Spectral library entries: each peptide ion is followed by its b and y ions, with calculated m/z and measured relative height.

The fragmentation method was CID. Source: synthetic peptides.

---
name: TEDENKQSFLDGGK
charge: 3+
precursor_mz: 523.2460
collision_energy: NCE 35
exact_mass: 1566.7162
mass: [204.134,231.098,245.137,261.156,318.671,346.124,359.156,362.187,376.183,423.185,426.217,466.701,475.167,489.267,490.264,540.236,547.285,589.210,596.778,611.807,636.335,654.291,669.320,682.802,711.313,717.305,723.367,733.842,845.364,851.426,932.396,979.521,1079.464,1192.548]
ab: [1,14,1,5,1,2,1,1,4,3,2,5,2,10,4,2,6,1,1,6,9,3,100,1,1,5,9,6,1,1,1,1,1,1]
ion: ["y2","b2","y5²⁺","y3","y6²⁺","b3","b6²⁺","y7²⁺","y4","b7²⁺","y8²⁺","b8²⁺","b4","y5","y9²⁺","b9²⁺","y10²⁺","b5","b10²⁺","y11²⁺","y6","b11²⁺","y12²⁺","b12²⁺","b13²⁺","b6","y7","y13²⁺","b7","y8","b8","y9","b9","b10"]

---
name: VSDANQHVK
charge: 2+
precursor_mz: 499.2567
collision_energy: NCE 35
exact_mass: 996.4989
mass: [147.113,187.108,246.181,256.153,302.135,313.174,348.693,373.172,376.670,383.240,406.206,426.204,449.723,487.215,511.299,615.273,625.342,696.379,752.332,811.406,851.401,898.438]
ab: [10,8,11,2,12,3,16,56,1,13,49,8,100,81,53,4,76,26,17,39,42,15]
ion: ["y1","b2","y2","y4²⁺","b3","y5²⁺","y6²⁺","b4","b7²⁺","y3","y7²⁺","b8²⁺","y8²⁺","b5","y4","b6","y5","y6","b7","y7","b8","y8"]

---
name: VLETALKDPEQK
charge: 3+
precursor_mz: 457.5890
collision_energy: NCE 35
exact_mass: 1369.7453
mass: [147.113,213.160,251.137,275.171,308.650,342.202,372.698,378.237,404.214,429.240,435.750,443.250,464.759,484.277,501.267,514.287,515.282,548.798,579.804,612.827,616.294,627.371,636.346,744.389,755.466,857.473,870.493,928.510,967.546,1096.589]
ab: [1,12,1,2,1,1,1,1,1,2,7,1,1,1,14,1,9,1,100,1,2,2,32,1,1,1,1,1,1,1]
ion: ["y1","b2","y4²⁺","y2","y5²⁺","b3","y6²⁺","b7²⁺","y3","y7²⁺","b8²⁺","b4","y8²⁺","b9²⁺","y4","b5","y9²⁺","b10²⁺","y10²⁺","b11²⁺","y5","b6","y11²⁺","y6","b7","y7","b8","y8","b9","b10"]

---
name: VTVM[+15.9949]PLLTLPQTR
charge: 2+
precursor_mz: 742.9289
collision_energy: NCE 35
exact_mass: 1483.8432
mass: [276.167,300.192,358.208,404.225,447.227,471.293,501.278,519.819,544.280,593.337,614.362,642.871,657.364,693.395,715.410,770.448,828.494,871.496,941.578,984.580,1038.631,1081.633,1185.666,1209.691,1284.734,1310.739]
ab: [1,2,4,1,22,1,65,8,1,31,19,19,5,3,43,14,16,5,4,15,100,1,9,1,1,1]
ion: ["y2","b3","y6²⁺","y3","b4","y8²⁺","y4","y9²⁺","b5","y10²⁺","y5","y11²⁺","b6","y12²⁺","y6","b7","y7","b8","y8","b9","y9","b10","y10","b11","y11","b12"]

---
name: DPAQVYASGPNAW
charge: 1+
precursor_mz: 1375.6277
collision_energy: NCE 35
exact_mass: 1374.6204
mass: [412.183,487.230,511.251,544.251,631.283,674.314,702.321,745.352,832.384,865.384,889.405,964.452,986.458,1092.511,1100.501,1163.548,1171.538,1260.601]
ab: [1,2,4,4,9,10,13,33,36,25,30,8,1,6,10,5,100,6]
ion: ["b4","y4","b5","y5","y6","b6","y7","b7","b8","y8","b9","y9","b10","y10","b11","y11","b12","y12"]

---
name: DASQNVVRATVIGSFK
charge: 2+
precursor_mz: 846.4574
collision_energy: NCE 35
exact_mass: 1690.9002
mass: [274.103,294.181,381.213,402.162,435.725,438.235,471.244,516.205,539.324,551.319,571.302,588.859,615.273,627.844,645.880,650.387,656.354,709.909,714.342,751.435,753.425,773.405,788.944,822.472,870.443,941.480,978.573,1042.528,1077.641,1141.596,1176.710,1254.680,1290.753,1311.702,1398.734,1418.811,1545.802]
ab: [1,8,5,2,1,26,2,3,1,22,2,1,6,2,5,8,2,6,3,8,16,3,100,12,7,5,13,13,12,38,4,46,4,11,13,1,13]
ion: ["b3","y2","y3","b4","b8²⁺","y4","b9²⁺","b5","y10²⁺","y5","b11²⁺","y11²⁺","b6","b12²⁺","y12²⁺","y6","b13²⁺","y13²⁺","b7","y7","y14²⁺","b15²⁺","y15²⁺","y8","b8","b9","y9","b10","y10","b11","y11","b12","y12","b13","b14","y13","b15"]